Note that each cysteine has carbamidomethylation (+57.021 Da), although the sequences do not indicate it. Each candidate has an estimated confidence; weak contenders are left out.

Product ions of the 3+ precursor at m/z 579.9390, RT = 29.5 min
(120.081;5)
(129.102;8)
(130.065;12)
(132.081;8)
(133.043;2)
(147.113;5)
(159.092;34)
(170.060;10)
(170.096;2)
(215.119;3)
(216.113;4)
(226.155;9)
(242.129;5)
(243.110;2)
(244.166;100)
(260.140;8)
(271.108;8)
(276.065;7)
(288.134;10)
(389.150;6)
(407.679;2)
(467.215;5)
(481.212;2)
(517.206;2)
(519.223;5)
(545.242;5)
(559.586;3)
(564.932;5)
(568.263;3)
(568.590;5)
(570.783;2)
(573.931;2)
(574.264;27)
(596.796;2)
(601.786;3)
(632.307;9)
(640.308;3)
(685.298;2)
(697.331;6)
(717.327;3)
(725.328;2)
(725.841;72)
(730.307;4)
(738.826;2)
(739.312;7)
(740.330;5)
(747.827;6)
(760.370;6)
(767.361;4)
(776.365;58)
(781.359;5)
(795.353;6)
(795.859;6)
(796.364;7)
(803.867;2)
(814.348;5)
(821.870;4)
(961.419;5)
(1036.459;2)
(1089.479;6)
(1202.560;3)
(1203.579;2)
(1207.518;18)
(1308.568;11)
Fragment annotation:
m/z 244.166: y2
m/z 725.841: y12++
m/z 776.365: y13++
m/z 159.092: immonium W
m/z 574.264: prec-NH3+++
m/z 288.134: b2
m/z 632.307: y5
m/z 226.155: y2-H2O
m/z 260.140: a2
m/z 129.102: y1-H2O
m/z 276.065: internal CD
m/z 739.312: b12-NH3++
m/z 1089.479: b9-NH3
m/z 747.827: b12++
m/z 697.331: y11++
m/z 389.150: internal LCD
m/z 760.370: y6
m/z 545.242: b9-NH3++
m/z 147.113: y1
m/z 519.223: y4
m/z 814.348: b7-NH3
m/z 120.081: immonium F
m/z 961.419: b8-NH3
m/z 767.361: y13-H2O++
m/z 717.327: y12-NH3++
m/z 640.308: y10++
m/z 1202.560: b10-NH3
m/z 601.786: b10-NH3++
m/z 596.796: y9++
m/z 407.679: b7-NH3++
m/z 738.826: b12-H2O++
m/z 481.212: b8-NH3++
m/z 517.206: internal QLCD
m/z 573.931: prec-H2O+++
m/z 133.043: immonium C(cam)
Candidate peptides:
* WTGNSREFQLCDPK: 99%
Molecular formula: C75H112N22O24S
Theoretical neutral mass: 1736.7941 Da
Error: +0.6 ppm
Matched intensity: 74%
Bonds covered: 10 of 13

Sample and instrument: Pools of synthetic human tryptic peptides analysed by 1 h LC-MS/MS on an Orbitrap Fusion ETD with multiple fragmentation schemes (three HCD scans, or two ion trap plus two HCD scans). Sample conditions: run type: standard. Precursor fragmentation: HCD. Source: synthetic peptides.